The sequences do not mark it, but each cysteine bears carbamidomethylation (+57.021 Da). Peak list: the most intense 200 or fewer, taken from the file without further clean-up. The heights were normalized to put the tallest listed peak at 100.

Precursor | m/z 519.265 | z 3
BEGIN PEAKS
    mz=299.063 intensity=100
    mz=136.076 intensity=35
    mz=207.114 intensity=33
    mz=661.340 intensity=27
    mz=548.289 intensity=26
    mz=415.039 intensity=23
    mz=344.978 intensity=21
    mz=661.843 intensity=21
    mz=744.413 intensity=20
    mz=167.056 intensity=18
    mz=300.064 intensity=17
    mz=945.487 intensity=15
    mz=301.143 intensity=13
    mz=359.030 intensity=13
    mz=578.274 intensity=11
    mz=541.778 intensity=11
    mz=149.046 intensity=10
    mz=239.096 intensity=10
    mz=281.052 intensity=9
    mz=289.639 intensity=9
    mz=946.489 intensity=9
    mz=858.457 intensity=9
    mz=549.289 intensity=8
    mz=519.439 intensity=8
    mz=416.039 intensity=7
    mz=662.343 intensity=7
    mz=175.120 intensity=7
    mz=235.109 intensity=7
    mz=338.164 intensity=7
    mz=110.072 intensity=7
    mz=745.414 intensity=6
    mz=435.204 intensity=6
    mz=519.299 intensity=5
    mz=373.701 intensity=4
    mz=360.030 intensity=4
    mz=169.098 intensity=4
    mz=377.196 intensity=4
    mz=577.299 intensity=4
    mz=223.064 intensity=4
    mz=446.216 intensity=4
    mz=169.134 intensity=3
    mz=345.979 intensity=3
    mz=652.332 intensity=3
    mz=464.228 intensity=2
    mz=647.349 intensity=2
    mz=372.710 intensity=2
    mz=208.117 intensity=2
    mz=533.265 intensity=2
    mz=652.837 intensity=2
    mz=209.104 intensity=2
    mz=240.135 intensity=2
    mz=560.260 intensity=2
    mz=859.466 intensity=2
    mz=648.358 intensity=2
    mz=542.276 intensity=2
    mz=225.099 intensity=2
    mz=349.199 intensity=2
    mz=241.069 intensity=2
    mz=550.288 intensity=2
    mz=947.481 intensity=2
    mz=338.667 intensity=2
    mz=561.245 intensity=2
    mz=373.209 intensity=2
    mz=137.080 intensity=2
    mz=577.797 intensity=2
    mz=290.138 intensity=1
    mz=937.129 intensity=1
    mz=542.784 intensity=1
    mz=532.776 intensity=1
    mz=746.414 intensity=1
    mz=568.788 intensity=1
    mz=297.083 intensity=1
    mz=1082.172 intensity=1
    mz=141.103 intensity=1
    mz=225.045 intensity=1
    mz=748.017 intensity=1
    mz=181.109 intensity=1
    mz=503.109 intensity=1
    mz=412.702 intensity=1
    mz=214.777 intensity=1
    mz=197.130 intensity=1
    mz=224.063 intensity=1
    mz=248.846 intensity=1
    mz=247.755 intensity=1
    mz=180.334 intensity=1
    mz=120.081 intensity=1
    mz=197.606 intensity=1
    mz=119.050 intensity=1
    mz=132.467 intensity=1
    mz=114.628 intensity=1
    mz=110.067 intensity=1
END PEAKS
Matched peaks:
110.072	imm(H)
136.076	imm(Y)
137.080	imm(Y) M+1
141.103	internal PA-28
169.098	internal PA
169.134	internal PV-28
175.120	y1
181.109	internal AH-28
197.130	internal PV
207.114	a2
208.117	a2 M+1
209.104	internal AH
225.099	internal HS
235.109	b2
240.135	internal PAA
372.710	y6^2+
373.209	y6^2+ M+1
377.196	internal PAAH
435.204	y3
446.216	b9-18^2+
464.228	internal PAAHS
532.776	y9-18^2+
533.265	y9-17^2+
541.778	y9^2+
542.276	y9^2+ M+1
548.289	y4
549.289	y4 M+1
550.288	y4 M+2
568.788	y10-17^2+
577.299	y10^2+
577.797	y10^2+ M+1
578.274	internal PAAHSN
652.332	y12-18^2+
652.837	y12-18^2+ M+1
661.340	y12^2+
661.843	y12^2+ M+1
662.343	y12^2+ M+2
744.413	y6
745.414	y6 M+1
746.414	y6 M+2
858.457	y7
859.466	y7 M+1
945.487	y8
946.489	y8 M+1
Rank 1: AYPAAHSNPVLMER (near certain)
Modifications: none; Backbone bonds with an ion: 9 of 13; Protein match: Mediator of RNA polymerase II transcription subunit 12-like protein (MED12L, Q86YW9); Protein's organism: Homo sapiens; Precursor neutral mass: 1554.773 Da

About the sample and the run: Sample: Homo sapiens. The proteins were cleaved with trypsin. Method used for fragmentation: HCD.